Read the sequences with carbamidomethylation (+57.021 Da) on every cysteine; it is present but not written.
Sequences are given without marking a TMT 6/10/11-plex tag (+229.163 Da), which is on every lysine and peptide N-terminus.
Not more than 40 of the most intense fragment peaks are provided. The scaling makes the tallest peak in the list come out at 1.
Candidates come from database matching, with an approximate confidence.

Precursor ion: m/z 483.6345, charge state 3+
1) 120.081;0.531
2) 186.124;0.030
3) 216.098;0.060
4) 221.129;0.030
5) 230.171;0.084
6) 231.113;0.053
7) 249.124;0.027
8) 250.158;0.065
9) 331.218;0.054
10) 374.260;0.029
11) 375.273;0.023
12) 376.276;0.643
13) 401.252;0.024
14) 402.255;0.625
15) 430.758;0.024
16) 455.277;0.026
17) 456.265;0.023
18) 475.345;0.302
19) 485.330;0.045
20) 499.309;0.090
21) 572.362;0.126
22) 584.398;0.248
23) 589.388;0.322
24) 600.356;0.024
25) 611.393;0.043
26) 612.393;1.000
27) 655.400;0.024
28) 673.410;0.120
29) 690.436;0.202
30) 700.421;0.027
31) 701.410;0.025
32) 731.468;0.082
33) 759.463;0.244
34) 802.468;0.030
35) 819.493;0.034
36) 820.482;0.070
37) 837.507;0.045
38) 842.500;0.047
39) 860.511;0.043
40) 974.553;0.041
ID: TAPIFTNVK, probability 99%
Calculated mass: 1447.8804 Da | Precursor mass error: +0.8 ppm | Matched intensity: 92% | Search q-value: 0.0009 | From protein: Ion transport domain-containing protein (CHLRE_10g434600v5, A0A2K3DA34) | Location: 1313-1321 | Protein's organism: Chlamydomonas reinhardtii | Precursor neutral mass: 1447.882 Da | Order not fixed by the main ion series: none
Annotation: y1 +K (376.276), y2 +V (475.345), y3 +N (589.388), y4 +T (690.436), y5 +F (837.507), b1 +T (331.218), b2 +A (402.255), b3 +P (499.309), b4 +I (612.393), b5 +F (759.463), b6 +T (860.511), b7 +N (974.553), y3-NH3 (572.362), y4-NH3 (673.410), y5-H2O (819.493), y5-NH3 (820.482), b6-H2O (842.500), a2 (374.260), a4 (584.398), a5 (731.468), int. TN (216.098), int. FT-CO (221.129), int. FT-H2O (231.113), int. FT (249.124), F immonium (120.081), cleaved tag (230.171)

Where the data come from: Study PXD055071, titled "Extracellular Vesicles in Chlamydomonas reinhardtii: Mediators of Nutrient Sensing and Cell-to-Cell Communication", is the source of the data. The specimen is from Chlamydomonas reinhardtii. Enzymatic digestion was performed using trypsin. Instrument: Orbitrap Fusion; fragmentation: HCD.